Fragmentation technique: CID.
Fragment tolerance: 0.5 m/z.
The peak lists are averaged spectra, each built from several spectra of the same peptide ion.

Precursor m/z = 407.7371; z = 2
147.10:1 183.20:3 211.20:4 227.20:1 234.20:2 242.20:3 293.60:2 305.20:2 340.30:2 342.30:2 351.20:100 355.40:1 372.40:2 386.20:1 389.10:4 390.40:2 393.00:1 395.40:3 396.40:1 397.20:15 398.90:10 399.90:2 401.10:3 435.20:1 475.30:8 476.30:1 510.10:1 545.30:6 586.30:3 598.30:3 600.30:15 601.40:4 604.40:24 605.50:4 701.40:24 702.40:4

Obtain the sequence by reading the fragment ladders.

The neutral mass calculated from the precursor m/z 407.7371 and charge 2+ is 813.460 Da.

Beginning at water plus a proton (19.018), read the y ions from the C-terminus:
y1 147.10: +128.08 = K/Q
y2 234.20: +87.10 = S
y3 305.20: +71.00 = A
y5 475.30: +170.10 = possibly A + V, or G + L/I (order not shown)
y6 604.40: +129.10 = E
y7 701.40: +97.00 = P
From the last y ion to the intact peptide (MH+): 113.07 = L/I

The b ions, taken from the N-terminus, build up from a proton (1.007):
b2 211.20: +210.19 = possibly L/I + P (order not shown)
b3 340.30: +129.10 = E
b4 397.20: +56.90 = G

From b 397.20, y 305.20 and the neutral mass: 113.07 = L/I

The peptide assignment is LPEGIASK, for which the calculated mass is 813.460 Da. The masses do not tell L from I or K from Q, so that choice is not read from the ladders.

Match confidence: near certain, 99%
Assigned peaks: y7++ = 351.20 | y7 = 701.40 | y6 = 604.40 | b4 = 397.20 | p-H2O++ = 398.90 | y5 = 475.30 | y7 M+1 = 702.40 | b2 = 211.20 | y6 M+1 = 605.50 | y6-H2O = 586.30 | a2 = 183.20 | y3 = 305.20 | b3 = 340.30 | y2 = 234.20 | y5 M+1 = 476.30 | y1 = 147.10